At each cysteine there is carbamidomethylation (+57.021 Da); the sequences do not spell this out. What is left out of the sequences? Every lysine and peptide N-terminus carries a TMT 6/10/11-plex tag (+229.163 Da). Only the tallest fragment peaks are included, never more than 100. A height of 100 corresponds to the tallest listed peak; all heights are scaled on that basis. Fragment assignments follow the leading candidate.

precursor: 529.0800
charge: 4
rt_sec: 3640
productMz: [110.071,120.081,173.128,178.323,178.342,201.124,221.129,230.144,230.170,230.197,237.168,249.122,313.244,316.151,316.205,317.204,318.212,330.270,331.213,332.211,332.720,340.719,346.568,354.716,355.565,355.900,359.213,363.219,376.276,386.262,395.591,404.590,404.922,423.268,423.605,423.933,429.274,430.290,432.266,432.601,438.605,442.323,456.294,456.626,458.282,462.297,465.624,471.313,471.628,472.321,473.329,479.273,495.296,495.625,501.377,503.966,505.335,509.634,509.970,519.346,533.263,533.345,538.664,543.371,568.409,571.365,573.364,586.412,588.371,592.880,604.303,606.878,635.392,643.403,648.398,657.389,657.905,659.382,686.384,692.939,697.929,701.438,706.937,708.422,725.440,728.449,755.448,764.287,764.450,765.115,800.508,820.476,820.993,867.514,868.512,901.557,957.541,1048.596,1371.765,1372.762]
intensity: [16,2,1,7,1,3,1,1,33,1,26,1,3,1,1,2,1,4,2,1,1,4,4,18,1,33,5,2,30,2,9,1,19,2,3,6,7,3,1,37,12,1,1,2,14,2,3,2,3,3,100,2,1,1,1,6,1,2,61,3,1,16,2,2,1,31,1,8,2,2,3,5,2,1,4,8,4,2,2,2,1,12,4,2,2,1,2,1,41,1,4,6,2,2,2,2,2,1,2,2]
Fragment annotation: y1 = 376.28 | y2 = 473.33 | y2^2 = 237.17 | y3 = 586.41 | y4 = 701.44 | y5 = 800.51 | y6 = 901.56 | b1 = 359.21 | b2 = 458.28 | b3 = 571.37 | b4 = 708.42 | b4^2 = 354.72 | b5^2 = 533.35 | b5^3 = 355.90 | b6^2 = 606.88 | b6^3 = 404.92 | b7^3 = 438.61 | b8^2 = 706.94 | b8^3 = 471.63 | b9^2 = 764.45 | b9^3 = 509.97 | b10^2 = 820.99 | b7-H2O^2 = 648.40 | b8-H2O^2 = 697.93 | b9-H2O^2 = 755.45 | a2 = 430.29 | a3 = 543.37 | int TV-CO = 173.13 | int TV = 201.12 | int FT-CO = 221.13 | int FT = 249.12 | int TVD = 316.15 | int KF = 505.34 | imm(H) = 110.07 | imm(F) = 120.08 | whole tag = 230.17
Interpretation: EVLHKFTVDLPK
Estimated confidence: 0.99
Mods: only the fixed ones; Chemical formula: C91[13C]12H168N19[15N]3O24; Explained intensity: 73%; Protein match: Eukaryotic peptide chain release factor subunit 1 (ETF1, P62495); Position in protein: 167-178; Organism: Homo sapiens; Neutral mass: 2112.291 Da

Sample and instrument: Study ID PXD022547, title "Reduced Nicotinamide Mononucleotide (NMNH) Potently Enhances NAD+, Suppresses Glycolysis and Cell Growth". The sample was taken from Homo sapiens. Experimental condition: material: cultured cells. Proteolytic enzyme: trypsin. Setup: Orbitrap Fusion Lumos, HCD.